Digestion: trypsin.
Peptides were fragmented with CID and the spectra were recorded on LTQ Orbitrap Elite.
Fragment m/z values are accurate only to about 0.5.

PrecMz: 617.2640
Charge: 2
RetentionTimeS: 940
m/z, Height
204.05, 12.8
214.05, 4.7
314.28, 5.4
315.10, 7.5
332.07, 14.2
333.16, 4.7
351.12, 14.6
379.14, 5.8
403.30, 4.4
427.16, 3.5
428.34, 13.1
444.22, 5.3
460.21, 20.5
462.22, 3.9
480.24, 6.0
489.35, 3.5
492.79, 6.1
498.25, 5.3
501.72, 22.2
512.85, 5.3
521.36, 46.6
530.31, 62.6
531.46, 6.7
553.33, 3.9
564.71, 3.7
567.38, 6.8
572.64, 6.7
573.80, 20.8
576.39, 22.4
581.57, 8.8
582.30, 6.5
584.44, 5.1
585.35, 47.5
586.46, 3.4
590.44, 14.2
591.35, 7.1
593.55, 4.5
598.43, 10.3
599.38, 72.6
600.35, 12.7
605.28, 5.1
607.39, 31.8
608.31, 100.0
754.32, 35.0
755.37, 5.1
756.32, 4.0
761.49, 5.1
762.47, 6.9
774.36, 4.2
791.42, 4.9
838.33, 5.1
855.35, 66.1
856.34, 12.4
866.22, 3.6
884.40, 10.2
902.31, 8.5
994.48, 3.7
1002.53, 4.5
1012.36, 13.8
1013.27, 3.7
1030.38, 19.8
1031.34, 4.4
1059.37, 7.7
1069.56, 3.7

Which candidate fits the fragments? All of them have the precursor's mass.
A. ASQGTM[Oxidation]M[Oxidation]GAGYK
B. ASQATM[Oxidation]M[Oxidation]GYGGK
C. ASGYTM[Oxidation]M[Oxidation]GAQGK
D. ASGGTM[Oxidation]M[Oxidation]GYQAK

Pick C, ASGYTM[Oxidation]M[Oxidation]GAQGK.

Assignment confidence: 99%
Peak labels: y2 (204.05), y3-17 (315.10), y3 (332.07), a4 (351.12), b4 (379.14), y4 (403.30), y8^2 (428.34), y5 (460.21), b5-18 (462.22), b5 (480.24), y6 (607.39), parent-18^2 (608.31), y7 (754.32), y7 M+1 (755.37), b7 (774.36), y8-17 (838.33), y8 (855.35), y8 M+1 (856.34), b9-18 (884.40), b9 (902.31), b10-18 (1012.36), b10 (1030.38), b10 M+1 (1031.34), a11 (1059.37)